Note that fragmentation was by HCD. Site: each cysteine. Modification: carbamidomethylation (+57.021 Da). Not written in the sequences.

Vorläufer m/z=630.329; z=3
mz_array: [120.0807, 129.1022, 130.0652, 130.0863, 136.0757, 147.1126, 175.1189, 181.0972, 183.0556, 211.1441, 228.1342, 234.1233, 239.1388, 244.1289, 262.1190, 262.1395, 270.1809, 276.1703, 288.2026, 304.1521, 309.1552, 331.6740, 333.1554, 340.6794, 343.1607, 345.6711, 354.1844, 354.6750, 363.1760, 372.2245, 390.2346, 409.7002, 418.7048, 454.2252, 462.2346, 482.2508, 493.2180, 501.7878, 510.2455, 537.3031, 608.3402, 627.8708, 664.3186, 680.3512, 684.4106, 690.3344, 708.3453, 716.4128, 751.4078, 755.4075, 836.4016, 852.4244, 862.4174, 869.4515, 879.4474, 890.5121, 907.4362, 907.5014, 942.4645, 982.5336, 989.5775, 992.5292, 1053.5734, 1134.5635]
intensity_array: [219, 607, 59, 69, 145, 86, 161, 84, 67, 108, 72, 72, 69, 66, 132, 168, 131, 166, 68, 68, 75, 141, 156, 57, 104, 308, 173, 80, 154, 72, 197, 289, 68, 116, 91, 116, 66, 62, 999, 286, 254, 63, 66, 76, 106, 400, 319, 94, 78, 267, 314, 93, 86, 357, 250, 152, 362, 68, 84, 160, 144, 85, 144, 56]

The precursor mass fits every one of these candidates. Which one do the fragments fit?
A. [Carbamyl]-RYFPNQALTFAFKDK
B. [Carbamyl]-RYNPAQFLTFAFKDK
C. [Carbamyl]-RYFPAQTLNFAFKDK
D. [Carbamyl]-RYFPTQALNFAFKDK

The answer is D.

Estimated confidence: secure, 99%
Peak identities:
- 147.11: y1 +K
- 262.14: y2 +D
- 390.23: y3 +K
- 537.30: y4 +F
- 608.34: y5 +A
- 755.41: y6 +F
- 869.45: y7 +N
- 982.53: y8 +L
- 1053.57: y9 +A
- 363.18: b2 +[Carbamyl]-RY
- 510.25: b3 +F
- 304.15: b4(2+) +P
- 708.35: b5 +T
- 354.68: b5(2+)
- 836.40: b6 +Q
- 418.70: b6(2+)
- 907.44: b7 +A
- 454.23: b7(2+)
- 1134.56: b9 +LN
- 129.10: y1-H2O
- 130.09: y1-NH3
- 244.13: y2-H2O
- 372.22: y3-H2O
- 852.42: y7-NH3
- 493.22: b3-NH3
- 690.33: b5-H2O
- 345.67: b5-H2O(2+)
- 409.70: b6-H2O(2+)
- 482.25: a3
- 680.35: a5
- 879.45: a7
- 228.13: int(LN)
- 234.12: int(NF-CO)
- 262.12: int(NF)
- 276.17: int(FK)
- 333.16: int(NFA)
- 462.23: int(AFKD)
- 120.08: imm F
- 136.08: imm Y